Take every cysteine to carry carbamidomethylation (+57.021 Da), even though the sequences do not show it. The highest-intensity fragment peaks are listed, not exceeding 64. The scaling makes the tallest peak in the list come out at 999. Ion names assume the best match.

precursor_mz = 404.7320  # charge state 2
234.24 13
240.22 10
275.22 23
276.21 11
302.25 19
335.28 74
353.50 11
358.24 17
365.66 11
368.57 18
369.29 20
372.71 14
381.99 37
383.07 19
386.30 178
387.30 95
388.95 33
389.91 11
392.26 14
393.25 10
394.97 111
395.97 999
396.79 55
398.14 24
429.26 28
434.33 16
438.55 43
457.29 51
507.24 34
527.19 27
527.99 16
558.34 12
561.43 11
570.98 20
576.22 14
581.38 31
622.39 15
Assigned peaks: 335.28 -> y3 +TSK; 581.38 -> y5 +FV; 457.29 -> b4-NH3; 395.97 -> prec-H2O++
Candidate: QVFVTSK
Probability: 95%
Alternatives: n/a
Mods: none; Chemical formula: C37H61N9O11; Monoisotopic mass: 807.4491 Da; Explained intensity: 54%; Bond coverage: 2 of 6; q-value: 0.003; Measured neutral mass: 807.449 Da; Order taken from the database: Q1-V2, F3-V4, T5-K7

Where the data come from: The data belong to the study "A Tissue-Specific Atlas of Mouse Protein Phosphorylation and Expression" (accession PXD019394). Source organism: Mus musculus. Sample details: run type: fraction series; material: brain; extract: whole proteome, in-gel tryptic digest; fraction: 1. Digestion of the proteins employed trypsin. Instrument and fragmentation method: LTQ Orbitrap, CID. Fragment tolerance: 0.5 m/z.